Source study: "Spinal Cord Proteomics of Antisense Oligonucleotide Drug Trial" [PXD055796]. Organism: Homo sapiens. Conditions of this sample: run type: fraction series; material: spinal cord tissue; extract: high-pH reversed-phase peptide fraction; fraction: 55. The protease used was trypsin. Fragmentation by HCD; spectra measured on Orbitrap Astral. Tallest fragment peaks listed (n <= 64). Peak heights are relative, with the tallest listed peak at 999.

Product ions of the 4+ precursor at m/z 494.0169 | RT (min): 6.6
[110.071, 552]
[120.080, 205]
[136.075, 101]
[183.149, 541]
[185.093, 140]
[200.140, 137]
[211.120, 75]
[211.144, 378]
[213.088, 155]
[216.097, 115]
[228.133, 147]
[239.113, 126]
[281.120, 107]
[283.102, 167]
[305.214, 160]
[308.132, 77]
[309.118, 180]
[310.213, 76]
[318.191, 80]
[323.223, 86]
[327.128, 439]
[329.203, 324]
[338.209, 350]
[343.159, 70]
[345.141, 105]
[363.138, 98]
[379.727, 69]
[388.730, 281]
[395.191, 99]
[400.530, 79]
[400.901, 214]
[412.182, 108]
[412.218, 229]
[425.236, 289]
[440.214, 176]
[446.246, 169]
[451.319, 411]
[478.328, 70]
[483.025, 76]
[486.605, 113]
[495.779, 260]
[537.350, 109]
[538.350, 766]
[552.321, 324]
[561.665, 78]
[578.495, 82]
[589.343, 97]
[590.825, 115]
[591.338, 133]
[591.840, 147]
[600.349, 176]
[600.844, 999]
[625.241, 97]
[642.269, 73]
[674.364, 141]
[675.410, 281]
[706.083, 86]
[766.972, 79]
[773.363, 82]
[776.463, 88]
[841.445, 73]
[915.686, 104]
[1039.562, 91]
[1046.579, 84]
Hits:
  ETNLDSLPLVDTHSK[+304.2071] (firm, 99%)
PTMs: a TMTpro tag on K15; Monoisotopic mass: 1972.0438 Da; Intensity explained: 70%; Cleavages seen: 9 of 14; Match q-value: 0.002; Neutral mass: 1972.038 Da
Peak annotations:
mz,ion
110.071,imm. H
183.149,int. LP-CO
200.140,int. NL-CO
211.120,int. TH-CO
211.144,int. LP
213.088,b2-H2O
216.097,int. TN
228.133,int. NL
239.113,int. TH
305.214,cleaved tag
310.213,int. PLV
327.128,b3-H2O
329.203,y3-H2O++
338.209,y3++
343.159,int. NLD
345.141,b3
379.727,y4-H2O++
388.730,y4++
400.901,y8+++
425.236,int. PLVD
440.214,b4-H2O
446.246,y5++
451.319,y1
495.779,y6++
538.350,y2
552.321,y7++
591.840,y8-H2O++
600.844,y8++
642.269,b6-H2O
675.410,y3
773.363,b7
776.463,y4